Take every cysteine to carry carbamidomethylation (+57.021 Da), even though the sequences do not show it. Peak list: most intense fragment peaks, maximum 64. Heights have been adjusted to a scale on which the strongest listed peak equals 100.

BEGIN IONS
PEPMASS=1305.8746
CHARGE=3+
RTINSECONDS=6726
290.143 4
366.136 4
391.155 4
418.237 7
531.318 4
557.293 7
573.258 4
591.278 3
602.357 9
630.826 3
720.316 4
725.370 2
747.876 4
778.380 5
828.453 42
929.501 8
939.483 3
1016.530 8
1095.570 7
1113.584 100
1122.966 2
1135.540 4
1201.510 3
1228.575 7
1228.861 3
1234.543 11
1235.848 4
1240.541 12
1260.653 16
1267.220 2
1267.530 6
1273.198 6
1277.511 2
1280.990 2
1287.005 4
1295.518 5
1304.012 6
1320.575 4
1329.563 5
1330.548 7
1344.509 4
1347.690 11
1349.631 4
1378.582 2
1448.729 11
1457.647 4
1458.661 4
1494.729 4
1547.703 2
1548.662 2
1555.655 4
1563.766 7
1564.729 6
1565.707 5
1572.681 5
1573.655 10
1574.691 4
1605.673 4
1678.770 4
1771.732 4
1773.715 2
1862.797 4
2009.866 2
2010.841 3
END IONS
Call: GFADSLEQTNHEKDSES[+79.9663]S[+79.9663]NDDTSFPSTPEAIKDR at M+1 (prob. 35%) / GFADSLEQTNHEKDS[+79.9663]ES[+79.9663]SNDDTSFPSTPEAIKDR at M+1 (prob. 20%) / GFADSLEQTN[+0.9840]HEKDSES[+79.9663]S[+79.9663]NDDTSFPSTPEAIKDR (prob. 20%) / GFADSLEQTNHEKDS[+79.9663]ESS[+79.9663]NDDTSFPSTPEAIKDR at M+1 (prob. 20%)
Annotated peaks (best match): 290.14 y2 | 391.16 b4 | 418.24 y3 | 531.32 y4 | 557.29 y10^2 | 573.26 b6-18 | 591.28 b6 | 602.36 y5 | 630.83 y11^2 | 720.32 b7 | 828.45 y7 | 929.50 y8 | 1016.53 y9 | 1095.57 y10-18 | 1113.58 y10 | 1122.97 y20-98^2 | 1260.65 y11 | 1329.56 b12 | 1347.69 y12 | 1448.73 y13 | 1457.65 b13 | 1458.66 b13 iso1 | 1555.66 b14-17 | 1563.77 y14 | 1572.68 b14 | 1678.77 y15 | 1771.73 b16-17

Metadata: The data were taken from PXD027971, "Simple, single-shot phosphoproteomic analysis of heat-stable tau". The study covers Macaca mulatta and Rattus norvegicus. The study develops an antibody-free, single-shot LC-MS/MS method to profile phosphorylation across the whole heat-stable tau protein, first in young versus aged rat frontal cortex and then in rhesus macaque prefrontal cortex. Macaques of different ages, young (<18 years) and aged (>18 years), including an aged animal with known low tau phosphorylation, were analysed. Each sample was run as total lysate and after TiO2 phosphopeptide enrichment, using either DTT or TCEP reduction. The protein sample was treated with trypsin for digestion. Acquisition was done on Q Exactive.